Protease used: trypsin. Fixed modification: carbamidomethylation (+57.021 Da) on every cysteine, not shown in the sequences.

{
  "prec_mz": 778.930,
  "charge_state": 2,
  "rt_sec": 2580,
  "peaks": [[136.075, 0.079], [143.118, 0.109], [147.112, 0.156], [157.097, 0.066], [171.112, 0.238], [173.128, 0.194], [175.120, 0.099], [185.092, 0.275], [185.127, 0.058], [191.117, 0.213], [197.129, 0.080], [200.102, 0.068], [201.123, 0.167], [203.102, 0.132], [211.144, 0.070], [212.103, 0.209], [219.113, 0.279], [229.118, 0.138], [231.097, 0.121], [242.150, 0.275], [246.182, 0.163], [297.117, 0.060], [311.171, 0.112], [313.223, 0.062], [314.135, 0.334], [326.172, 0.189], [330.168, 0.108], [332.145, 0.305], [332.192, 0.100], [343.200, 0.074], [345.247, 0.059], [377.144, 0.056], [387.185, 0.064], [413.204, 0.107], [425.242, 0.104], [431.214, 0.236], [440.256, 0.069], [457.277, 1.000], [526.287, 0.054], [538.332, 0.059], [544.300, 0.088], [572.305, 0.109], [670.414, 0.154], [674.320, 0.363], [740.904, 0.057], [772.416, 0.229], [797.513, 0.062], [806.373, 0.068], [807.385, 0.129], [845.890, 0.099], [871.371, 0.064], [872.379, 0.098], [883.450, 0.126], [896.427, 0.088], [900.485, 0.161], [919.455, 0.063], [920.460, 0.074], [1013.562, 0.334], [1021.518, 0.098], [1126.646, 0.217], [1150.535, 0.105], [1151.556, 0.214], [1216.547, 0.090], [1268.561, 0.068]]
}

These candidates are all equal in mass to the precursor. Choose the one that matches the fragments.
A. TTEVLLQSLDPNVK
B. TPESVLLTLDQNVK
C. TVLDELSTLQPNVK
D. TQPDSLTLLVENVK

Option A. b and y ion matches: 12 for A, 2 for B, 4 for C and 2 for D.

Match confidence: 0.99
Ions assigned:
mz,ion
147.112,y1
173.128,int SL-CO
185.092,b2-H2O
201.123,int SL
203.102,b2
212.103,int PN
229.118,int EV
231.097,int TE
242.150,int LQ
246.182,y2
311.171,int PNV
314.135,b3-H2O
326.172,int LDP
330.168,int TEV
332.145,b3
343.200,y3-NH3
413.204,b4-H2O
431.214,b4
440.256,y4-NH3
457.277,y4
526.287,b5-H2O
544.300,b5
572.305,y5
772.416,y7
883.450,y8-NH3
900.485,y8
1013.562,y9
1126.646,y10